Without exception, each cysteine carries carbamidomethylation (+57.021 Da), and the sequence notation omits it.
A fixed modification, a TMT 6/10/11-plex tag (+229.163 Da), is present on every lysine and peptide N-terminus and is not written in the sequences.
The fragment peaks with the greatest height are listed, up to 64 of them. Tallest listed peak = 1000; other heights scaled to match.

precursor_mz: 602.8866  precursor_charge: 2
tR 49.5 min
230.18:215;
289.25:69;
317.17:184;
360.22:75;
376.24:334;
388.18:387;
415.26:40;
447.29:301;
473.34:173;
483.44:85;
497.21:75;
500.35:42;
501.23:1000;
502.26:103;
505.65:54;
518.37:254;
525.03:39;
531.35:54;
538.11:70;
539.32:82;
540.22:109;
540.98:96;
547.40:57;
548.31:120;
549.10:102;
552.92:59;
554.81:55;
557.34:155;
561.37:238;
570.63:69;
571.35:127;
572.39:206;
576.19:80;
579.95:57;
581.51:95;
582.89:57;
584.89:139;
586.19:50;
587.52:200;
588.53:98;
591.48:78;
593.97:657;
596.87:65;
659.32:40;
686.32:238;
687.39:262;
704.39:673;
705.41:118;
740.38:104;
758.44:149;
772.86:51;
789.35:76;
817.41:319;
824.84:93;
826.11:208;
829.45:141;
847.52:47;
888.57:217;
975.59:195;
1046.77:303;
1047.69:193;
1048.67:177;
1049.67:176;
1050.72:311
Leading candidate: SAIVSAAK
How sure: very high, 99%
Chemical formula: C48[13C]8H99N11[15N]2O15
Calculated monoisotopic mass: 1203.7593 Da
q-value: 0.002
Source protein: Cytosol aminopeptidase (LAP3, P28838)
Protein's organism: Homo sapiens
Measured neutral mass: 1203.759 Da
Termini: one end was not made by the enzyme
Order not shown by the fragments: V4-S5
Annotation: 501.23 (b3), 704.39 (y5), 593.97 (parent-H2O++), 388.18 (b2), 376.24 (y1), 817.41 (y6), 447.29 (y2), 687.39 (b5), 518.37 (y3), 888.57 (y7), 572.39 (a4), 317.17 (b1), 473.34 (a3), 758.44 (b6), 829.45 (b7), 705.41 (y5 isotope), 740.38 (b6-H2O), 502.26 (b3 isotope), 360.22 (a2), 289.25 (a1), 500.35 (y3-H2O), 659.32 (a5)

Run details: The analysed material came from Homo sapiens. Experimental condition: material: bronchoalveolar lavage fluid supernatant; mixed groups: active TB pretreatment and end of treatment in one TMT set; extract: albumin and IgG depleted, C18 StageTip fractionated peptides; fraction: fraction 6. Proteins were subjected to digestion with trypsin. Mass spectrometer: Orbitrap Fusion Lumos. Fragmentation method: CID. Fragments were measured at unit resolution, so match them within 0.5 m/z.